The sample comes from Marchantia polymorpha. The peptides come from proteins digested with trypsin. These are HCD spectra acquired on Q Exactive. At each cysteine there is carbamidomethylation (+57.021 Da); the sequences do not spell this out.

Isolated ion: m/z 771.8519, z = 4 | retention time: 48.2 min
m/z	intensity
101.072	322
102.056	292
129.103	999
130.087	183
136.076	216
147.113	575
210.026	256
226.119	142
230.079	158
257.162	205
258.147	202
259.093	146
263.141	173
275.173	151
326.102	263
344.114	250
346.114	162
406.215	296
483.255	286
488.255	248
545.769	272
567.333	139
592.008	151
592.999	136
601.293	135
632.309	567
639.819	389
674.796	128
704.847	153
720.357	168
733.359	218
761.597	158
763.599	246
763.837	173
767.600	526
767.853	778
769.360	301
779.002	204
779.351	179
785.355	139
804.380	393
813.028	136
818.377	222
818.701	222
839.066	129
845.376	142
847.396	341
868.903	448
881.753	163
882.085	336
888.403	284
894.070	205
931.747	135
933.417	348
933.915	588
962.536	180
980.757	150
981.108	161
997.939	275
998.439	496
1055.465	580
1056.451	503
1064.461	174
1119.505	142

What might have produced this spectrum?
VRGFEYGRPTDEEAEEEDKNTPEMQK
P(correct): 0.99

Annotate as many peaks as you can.
101.072: immonium Q
102.056: immonium E
129.103: y1-H2O
130.087: y1-NH3
136.076: immonium Y
147.113: y1
257.162: y2-H2O
258.147: y2-NH3
259.093: internal EE
275.173: y2
406.215: y3
483.255: b8^2
488.255: y8^2
545.769: y9^2
601.293: y10-H2O^2
632.309: y5
639.819: b11^2
674.796: y11^2
733.359: y6
767.600: precursor-NH3^4
767.853: precursor-NH3^4 M+1
804.380: b14^2
818.377: b21^3
847.396: y7
868.903: b15^2
933.417: b16^2
933.915: b16^2 M+1
997.939: b17^2
998.439: b17^2 M+1
1055.465: b18^2
1119.505: b19^2

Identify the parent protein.
DNA-directed RNA polymerase I subunit rpa49 (AXG93_4685s1030, A0A176WK72), residues 124 to 149.

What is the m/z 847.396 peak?
m/z 847.396 is assigned as y7, that is, the last 7 residues (NTPEMQK), charge 1+.